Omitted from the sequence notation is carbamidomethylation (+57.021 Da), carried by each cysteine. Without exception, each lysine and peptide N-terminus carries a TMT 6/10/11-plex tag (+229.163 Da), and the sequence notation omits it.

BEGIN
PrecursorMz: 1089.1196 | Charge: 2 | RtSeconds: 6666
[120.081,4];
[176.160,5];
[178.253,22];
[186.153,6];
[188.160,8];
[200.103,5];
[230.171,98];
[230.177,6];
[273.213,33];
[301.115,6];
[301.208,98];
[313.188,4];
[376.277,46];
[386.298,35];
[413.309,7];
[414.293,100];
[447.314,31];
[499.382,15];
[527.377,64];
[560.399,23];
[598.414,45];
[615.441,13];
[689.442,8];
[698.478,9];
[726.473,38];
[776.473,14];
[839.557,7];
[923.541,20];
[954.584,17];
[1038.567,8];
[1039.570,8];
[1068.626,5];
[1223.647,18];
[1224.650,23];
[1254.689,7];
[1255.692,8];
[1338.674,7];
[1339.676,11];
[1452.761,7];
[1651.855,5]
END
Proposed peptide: AIIAQLDGGADFSELAK
Match confidence: confident, 99%
Close rivals: nothing close
Formula: C92[13C]8H163N21[15N]2O30
Precursor mass error: +4.6 ppm
Intensity explained: 91%
From protein: peptidylprolyl isomerase (Dhaf_0132, B8FZB8)
Measured neutral mass: 2176.225 Da
Peak annotations:
  414.293 b2
  301.208 b1
  230.171 cleaved tag
  527.377 b3
  376.277 y1
  598.414 b4
  726.473 b5
  386.298 a2
  273.213 a1
  447.314 y2
  560.399 y3
  1224.650 y10 isotope
  923.541 y6
  1223.647 y10
  954.584 b7
  499.382 a3
  776.473 y5
  1339.676 y11 isotope
  698.478 a5
  1255.692 b11 isotope
  1039.570 y7 isotope
  689.442 y4
  1038.567 y7
  1338.674 y11
  839.557 b6
  1254.689 b11
  301.115 int. DGGA
  1068.626 b9
  200.103 int. AQ
  120.081 immonium F
  313.188 int. IAQ

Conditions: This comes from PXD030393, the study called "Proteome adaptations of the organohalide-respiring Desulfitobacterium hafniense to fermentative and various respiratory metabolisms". Origin (species): Desulfitobacterium hafniense DCB-2. Recorded for this sample: strain: DCB-2; material: cells; extract: OFF-Gel peptide fraction; fraction: 01. The enzyme used for digestion was trypsin. The mass spectrometer used was Orbitrap Fusion Lumos, with HCD as the fragmentation method.